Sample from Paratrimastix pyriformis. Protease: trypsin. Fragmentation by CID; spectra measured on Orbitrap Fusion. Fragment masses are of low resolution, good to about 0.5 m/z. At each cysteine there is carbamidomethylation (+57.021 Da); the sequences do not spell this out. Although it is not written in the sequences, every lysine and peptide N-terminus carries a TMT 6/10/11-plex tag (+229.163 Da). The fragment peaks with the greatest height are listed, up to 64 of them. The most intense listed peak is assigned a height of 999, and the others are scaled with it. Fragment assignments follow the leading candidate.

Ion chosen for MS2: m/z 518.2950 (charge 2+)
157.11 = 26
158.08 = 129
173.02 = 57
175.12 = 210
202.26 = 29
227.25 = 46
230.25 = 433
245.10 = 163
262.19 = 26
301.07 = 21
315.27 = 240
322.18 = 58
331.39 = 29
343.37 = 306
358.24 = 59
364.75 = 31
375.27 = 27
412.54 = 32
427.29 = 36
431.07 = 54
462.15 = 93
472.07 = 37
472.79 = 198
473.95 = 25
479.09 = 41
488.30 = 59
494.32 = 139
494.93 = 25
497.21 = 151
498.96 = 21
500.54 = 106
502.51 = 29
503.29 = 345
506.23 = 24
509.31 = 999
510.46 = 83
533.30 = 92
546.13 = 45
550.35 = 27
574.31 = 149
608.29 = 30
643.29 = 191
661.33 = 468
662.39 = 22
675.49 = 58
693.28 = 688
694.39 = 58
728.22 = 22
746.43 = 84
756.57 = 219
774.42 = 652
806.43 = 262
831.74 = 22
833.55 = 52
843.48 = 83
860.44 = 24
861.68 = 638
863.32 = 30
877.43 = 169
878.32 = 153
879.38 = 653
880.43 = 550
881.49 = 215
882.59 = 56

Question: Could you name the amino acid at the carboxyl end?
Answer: Arginine (R)

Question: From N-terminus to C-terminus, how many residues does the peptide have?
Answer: 7 residues long.

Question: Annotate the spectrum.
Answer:
y1 +R	175.12
y2 +S	262.19
y3 +L	375.27
y4 +S	462.15
y5 +A	533.30
y6 +C	693.28
b1 +I	343.37
b2 +C	503.29
b3 +A	574.31
b4 +S	661.33
b5 +L	774.42
y1-H2O	157.11
y1-NH3	158.08
y2-NH3	245.10
y3-NH3	358.24
b4-H2O	643.29
b6-H2O	843.48
a1	315.27
a5	746.43
prec-H2O++	509.31
b4 13C	662.39
y6 13C	694.39

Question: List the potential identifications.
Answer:
#1 ICASLSR, secure, 99%

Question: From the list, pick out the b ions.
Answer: b1, b2, b3, b4 and b5.